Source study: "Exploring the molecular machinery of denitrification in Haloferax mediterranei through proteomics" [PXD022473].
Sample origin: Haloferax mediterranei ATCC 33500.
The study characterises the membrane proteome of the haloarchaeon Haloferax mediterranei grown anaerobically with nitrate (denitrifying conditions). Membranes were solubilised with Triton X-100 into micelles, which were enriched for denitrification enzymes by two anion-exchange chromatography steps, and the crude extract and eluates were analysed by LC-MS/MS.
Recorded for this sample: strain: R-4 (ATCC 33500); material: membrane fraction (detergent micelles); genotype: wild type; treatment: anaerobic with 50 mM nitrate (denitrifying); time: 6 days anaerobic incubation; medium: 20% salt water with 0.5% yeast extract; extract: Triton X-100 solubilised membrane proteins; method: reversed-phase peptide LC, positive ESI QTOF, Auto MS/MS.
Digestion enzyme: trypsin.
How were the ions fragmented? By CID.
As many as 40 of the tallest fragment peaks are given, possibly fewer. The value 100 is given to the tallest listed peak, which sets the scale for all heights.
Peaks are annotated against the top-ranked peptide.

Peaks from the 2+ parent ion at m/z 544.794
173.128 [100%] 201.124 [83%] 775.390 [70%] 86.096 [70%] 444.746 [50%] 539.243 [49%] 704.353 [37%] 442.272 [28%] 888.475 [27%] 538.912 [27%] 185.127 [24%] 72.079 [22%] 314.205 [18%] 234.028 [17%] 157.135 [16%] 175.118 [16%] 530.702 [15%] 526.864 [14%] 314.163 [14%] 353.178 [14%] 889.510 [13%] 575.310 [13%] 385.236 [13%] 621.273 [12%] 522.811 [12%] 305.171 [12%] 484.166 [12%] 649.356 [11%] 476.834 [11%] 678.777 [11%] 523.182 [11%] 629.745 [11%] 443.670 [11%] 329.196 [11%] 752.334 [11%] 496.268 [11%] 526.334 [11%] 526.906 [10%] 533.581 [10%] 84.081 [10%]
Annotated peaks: y1 (175.118); y5 (575.310); y6 (704.353); y7 (775.390); y8 (888.475); y8++ (444.746); b2 (201.124); b3 (314.205); b5-H2O (496.268); a2 (173.128); internal-IA (185.127); imm. L/I (86.096)
Interpretation: SIIAEGTLER
Conf.: very likely, 90%
Modified residues: none
Theoretical neutral mass: 1087.5873 Da
Share of listed intensity explained: 55%
Stretches of unproven order: S1-I2, G6-E9